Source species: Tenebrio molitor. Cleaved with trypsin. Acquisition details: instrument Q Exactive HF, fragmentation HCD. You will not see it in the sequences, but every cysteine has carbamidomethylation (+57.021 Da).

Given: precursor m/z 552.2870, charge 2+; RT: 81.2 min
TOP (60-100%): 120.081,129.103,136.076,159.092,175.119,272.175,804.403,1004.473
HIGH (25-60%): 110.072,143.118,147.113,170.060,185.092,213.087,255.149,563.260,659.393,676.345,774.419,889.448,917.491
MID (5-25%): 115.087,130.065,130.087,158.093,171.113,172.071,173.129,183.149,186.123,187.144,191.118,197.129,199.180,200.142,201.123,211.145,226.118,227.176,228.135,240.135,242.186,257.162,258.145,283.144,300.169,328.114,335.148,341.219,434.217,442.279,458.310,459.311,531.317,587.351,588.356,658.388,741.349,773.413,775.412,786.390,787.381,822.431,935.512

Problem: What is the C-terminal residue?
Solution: Arginine [R].

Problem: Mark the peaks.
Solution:
175.12	y1 +R
335.15	y2 +C
434.22	y3 +V
563.26	y4 +E
676.35	y5 +L
804.40	y6 +Q
917.49	y7 +L
300.17	b2 +WL
158.09	y1-NH3
786.39	y6-H2O
787.38	y6-NH3
272.18	a2
159.09	Imm-W

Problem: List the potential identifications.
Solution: WLQLEVCR [0.99]